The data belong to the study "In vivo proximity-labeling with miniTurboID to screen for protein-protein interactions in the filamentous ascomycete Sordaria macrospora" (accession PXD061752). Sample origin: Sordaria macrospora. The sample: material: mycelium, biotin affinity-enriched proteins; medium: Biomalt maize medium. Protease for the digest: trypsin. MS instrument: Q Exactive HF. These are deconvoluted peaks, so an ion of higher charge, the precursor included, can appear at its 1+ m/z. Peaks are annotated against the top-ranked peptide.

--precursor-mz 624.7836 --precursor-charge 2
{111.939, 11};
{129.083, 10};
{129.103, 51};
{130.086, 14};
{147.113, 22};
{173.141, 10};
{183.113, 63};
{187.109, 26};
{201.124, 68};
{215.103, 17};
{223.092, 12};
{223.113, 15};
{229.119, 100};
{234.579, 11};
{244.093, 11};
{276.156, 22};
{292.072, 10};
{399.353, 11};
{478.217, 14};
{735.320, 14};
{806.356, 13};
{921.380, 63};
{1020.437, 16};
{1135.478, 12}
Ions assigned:
y1 +K: 147.113
y2 +E: 276.156
y4 +SD: 478.217
y6 +EQ: 735.320
y7 +A: 806.356
y8 +D: 921.380
y10 +DV: 1135.478
b2 +LD: 229.119
y1-18: 129.103
y1-17: 130.086
a2: 201.124
int(DV-28): 187.109
int(DV): 215.103
Match: LDVDAEQSDEK, 0.99
Chemical formula: C50H81N13O24
Error: +0.7 ppm
Matched intensity: 71%
Backbone bonds with an ion: 8 of 10
Neutral mass: 1247.553 Da
Order not fixed by the main ion series: E6-Q7, S8-D9